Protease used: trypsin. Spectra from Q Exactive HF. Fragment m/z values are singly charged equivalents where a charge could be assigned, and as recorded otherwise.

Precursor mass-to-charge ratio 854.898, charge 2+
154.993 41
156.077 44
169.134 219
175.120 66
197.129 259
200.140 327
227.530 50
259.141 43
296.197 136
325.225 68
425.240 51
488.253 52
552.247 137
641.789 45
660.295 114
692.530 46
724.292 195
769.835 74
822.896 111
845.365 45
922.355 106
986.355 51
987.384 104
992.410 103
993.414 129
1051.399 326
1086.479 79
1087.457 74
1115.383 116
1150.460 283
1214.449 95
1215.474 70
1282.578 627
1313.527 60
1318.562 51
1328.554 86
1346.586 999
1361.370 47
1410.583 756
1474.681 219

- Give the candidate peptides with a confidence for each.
  * VAKPVVEM[Oxidation]DGDEM[Oxidation]TR [0.99]

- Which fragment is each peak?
  1346.586 (y12-64), 1410.583 (y12), 1051.399 (y9-64), 1150.460 (y10-64), 1474.681 (y13-64), 724.292 (y6), 552.247 (y4), 296.197 (internal PVV), 1115.383 (y9), 660.295 (y6-64), 822.896 (precursor-64(2+)), 922.355 (y8-64), 1214.449 (y10), 769.835 (y13(2+)), 325.225 (internal KPV), 175.120 (y1), 1313.527 (y11), 986.355 (y8), 425.240 (internal PVVE), 259.141 (y2-17)

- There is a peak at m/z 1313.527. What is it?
  m/z 1313.527 = y11; the last 11 residues (VVEMDGDEMTR), charge 1+.

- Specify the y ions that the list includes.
  y1, y4, y6, y8, y9, y10, y11, y12 and y13.

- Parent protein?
  Isocitrate dehydrogenase [NADP], mitochondrial (IDH2, P48735), residues 46 to 60.

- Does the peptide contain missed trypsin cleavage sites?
  No missed cleavages.